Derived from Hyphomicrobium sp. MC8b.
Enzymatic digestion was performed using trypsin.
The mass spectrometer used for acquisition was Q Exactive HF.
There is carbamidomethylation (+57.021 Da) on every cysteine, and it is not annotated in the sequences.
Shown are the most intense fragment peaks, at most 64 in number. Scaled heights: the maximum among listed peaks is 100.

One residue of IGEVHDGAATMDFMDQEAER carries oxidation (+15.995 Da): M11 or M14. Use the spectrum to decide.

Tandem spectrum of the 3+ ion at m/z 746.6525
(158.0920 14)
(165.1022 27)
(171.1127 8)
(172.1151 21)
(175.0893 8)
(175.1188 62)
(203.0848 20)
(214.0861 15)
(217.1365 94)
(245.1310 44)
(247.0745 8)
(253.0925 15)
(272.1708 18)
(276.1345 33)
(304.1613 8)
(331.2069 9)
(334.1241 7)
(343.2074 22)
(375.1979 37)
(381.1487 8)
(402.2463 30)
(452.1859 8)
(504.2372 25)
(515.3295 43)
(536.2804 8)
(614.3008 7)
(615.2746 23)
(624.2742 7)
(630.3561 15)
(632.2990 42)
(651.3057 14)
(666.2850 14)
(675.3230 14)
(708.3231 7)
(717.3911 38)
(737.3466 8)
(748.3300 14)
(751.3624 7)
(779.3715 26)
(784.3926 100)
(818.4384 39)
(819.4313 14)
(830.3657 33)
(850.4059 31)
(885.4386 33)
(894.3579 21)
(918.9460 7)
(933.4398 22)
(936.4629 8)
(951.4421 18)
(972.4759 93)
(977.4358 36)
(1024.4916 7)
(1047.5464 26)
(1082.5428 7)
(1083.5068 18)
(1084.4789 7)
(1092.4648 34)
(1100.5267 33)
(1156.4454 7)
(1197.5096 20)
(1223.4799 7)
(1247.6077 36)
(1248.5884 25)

The modification is assigned to M14: IGEVHDGAATMDFM(+15.99)DQEAER. With the modification on M14 there is a fit to y7 at 894.3579, y9 at 1156.4454 and b12 at 1197.5096; with it on M11 there is not.

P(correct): 99%
Peaks accounted for: 158.09 -> y1-NH3, 171.11 -> b2, 175.12 -> y1, 304.16 -> y2, 375.20 -> y3, 381.15 -> int. HDGA, 504.24 -> y4, 536.28 -> b5, 614.30 -> y5-H2O, 615.27 -> y5-NH3, 632.30 -> y5, 651.31 -> b6, 708.32 -> b7, 779.37 -> b8, 830.37 -> y7-CH4SO, 850.41 -> b9, 894.36 -> y7, 933.44 -> b10-H2O, 951.44 -> b10, 1156.45 -> y9, 1197.51 -> b12